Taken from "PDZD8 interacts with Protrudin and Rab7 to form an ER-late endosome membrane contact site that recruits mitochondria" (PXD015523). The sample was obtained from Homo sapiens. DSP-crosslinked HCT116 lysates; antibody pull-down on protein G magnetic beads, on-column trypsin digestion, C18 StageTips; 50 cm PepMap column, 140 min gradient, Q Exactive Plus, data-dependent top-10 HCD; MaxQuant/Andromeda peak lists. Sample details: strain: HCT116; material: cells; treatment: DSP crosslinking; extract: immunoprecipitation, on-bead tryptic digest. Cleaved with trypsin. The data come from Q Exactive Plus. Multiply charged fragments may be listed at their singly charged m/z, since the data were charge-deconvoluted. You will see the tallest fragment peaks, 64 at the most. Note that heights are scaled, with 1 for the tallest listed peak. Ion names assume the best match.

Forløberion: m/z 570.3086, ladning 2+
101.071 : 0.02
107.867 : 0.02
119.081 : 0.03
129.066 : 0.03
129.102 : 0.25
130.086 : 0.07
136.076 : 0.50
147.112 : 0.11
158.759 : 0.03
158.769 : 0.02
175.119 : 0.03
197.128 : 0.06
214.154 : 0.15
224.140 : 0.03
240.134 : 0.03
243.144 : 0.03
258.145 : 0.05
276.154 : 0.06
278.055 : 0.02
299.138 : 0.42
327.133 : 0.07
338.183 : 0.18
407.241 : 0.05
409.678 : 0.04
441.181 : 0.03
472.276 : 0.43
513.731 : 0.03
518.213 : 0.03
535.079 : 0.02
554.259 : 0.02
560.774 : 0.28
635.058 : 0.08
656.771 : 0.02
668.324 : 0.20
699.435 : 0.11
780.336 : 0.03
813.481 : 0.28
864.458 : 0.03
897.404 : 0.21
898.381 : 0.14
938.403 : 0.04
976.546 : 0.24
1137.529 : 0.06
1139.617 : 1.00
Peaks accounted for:
136.076,Y immonium
472.276,y4
299.138,a2
813.481,y7
129.102,y1-H2O
976.546,y8
147.112,y1
699.435,y6
327.133,b2
130.086,y1-NH3
276.154,y2
197.128,int(VP)
407.241,y7 2+
258.145,y2-H2O
243.144,int(NK)
864.458,b7
441.181,b3
ID: YYNKVPVEK
Estimated confidence: confident
Precursor error: +0.3 ppm; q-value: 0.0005; Observed mass: 1138.603 Da; Residues the ladder does not order: K4-V5, P6-V7